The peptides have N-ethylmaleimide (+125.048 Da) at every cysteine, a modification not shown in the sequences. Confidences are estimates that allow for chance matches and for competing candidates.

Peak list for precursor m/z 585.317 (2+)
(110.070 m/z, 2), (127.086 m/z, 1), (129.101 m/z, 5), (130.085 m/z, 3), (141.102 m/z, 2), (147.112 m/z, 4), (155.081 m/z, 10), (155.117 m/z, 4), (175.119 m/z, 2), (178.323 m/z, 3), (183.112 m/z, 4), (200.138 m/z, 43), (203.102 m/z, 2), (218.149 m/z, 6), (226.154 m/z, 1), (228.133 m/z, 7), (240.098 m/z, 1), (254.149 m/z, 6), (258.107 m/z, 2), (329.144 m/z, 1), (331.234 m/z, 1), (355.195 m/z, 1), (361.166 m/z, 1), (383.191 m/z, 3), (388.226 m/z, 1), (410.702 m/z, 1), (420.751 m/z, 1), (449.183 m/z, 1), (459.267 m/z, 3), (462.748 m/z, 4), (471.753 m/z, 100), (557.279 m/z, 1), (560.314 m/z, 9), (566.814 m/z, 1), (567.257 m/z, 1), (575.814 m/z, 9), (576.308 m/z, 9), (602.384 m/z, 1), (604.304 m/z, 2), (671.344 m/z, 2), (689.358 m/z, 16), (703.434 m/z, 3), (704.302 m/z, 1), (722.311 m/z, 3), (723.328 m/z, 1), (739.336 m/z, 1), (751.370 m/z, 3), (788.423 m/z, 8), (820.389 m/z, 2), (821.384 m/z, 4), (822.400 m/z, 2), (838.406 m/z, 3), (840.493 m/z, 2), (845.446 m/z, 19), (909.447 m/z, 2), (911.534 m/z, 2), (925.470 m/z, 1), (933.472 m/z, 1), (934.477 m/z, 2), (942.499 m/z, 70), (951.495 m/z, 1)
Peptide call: NIPGVETANVR
Chance of being right: 99%
Lower-ranked matches: none
Mods: none; Share of listed intensity explained: 77%; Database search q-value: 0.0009
Peaks accounted for: [(175.12, "y1"), (388.23, "y3"), (459.27, "y4"), (560.31, "y5"), (689.36, "y6"), (788.42, "y7"), (845.45, "y8"), (942.50, "y9"), (471.75, "y9^2"), (228.13, "b2"), (671.34, "y6-H2O"), (925.47, "y9-NH3"), (462.75, "y9-H2O^2"), (200.14, "a2"), (576.31, "parent-H2O^2"), (127.09, "internal PG-CO"), (155.08, "internal PG"), (254.15, "internal PGV"), (383.19, "internal PGVE")]

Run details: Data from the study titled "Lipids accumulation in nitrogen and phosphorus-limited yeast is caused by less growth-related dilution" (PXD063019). Species in the dataset: Yarrowia lipolytica and Rhodotorula toruloides. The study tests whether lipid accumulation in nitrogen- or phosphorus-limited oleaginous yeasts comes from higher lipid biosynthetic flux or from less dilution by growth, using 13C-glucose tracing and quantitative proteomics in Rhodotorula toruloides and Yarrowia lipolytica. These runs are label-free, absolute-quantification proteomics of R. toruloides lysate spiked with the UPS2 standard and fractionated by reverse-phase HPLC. Sample conditions: strain: IFO0880; material: cells; method: label-free data-dependent acquisition, Orbitrap Fusion Lumos. Enzyme: trypsin. Fragmentation was done with HCD.